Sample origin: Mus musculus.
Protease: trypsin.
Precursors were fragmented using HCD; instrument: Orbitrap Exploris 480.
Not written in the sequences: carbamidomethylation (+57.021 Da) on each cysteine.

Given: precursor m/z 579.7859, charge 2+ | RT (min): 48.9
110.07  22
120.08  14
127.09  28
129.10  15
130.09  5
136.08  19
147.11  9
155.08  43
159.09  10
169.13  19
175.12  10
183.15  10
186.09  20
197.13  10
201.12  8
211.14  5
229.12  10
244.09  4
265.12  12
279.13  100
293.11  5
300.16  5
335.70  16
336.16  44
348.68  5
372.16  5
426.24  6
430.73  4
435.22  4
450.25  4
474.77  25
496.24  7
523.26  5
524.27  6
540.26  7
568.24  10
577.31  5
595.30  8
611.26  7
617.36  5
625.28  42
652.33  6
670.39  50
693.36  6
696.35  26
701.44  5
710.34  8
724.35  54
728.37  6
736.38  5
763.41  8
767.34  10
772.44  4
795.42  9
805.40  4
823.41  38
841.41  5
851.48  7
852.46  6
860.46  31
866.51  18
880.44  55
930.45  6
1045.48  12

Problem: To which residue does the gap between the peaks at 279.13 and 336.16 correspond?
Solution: Gap: 57.03 | Match: glycine (G) | Residue mass: 57.02

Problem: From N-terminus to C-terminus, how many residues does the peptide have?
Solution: The peptide is 11 residues long.

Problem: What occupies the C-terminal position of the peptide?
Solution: The residue is tyrosine (Y).

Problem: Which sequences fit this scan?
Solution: IDAMHGVVGPY (0.99)

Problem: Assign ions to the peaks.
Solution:
m/z 279.13: y2
m/z 880.44: b9
m/z 724.35: b7
m/z 336.16: y3
m/z 155.08: int GP
m/z 625.28: b6
m/z 823.41: b8
m/z 127.09: int GP-28
m/z 696.35: a7
m/z 110.07: immonium H
m/z 136.08: immonium Y
m/z 1045.48: y10
m/z 229.12: b2
m/z 795.42: a8
m/z 201.12: a2
m/z 728.37: y7
m/z 930.45: y9
m/z 300.16: b3
m/z 435.22: y4
m/z 805.40: b8-18

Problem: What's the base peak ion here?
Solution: m/z 279.13 is assigned as y2, that is, the last 2 residues (PY), charge 1+.

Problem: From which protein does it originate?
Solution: Phosphoglucomutase-1 (Pgm1, Q9D0F9), residues 222 to 232.

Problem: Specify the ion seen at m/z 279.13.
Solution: The m/z 279.13 peak is y2, meaning the last 2 residues (PY), charge 1+.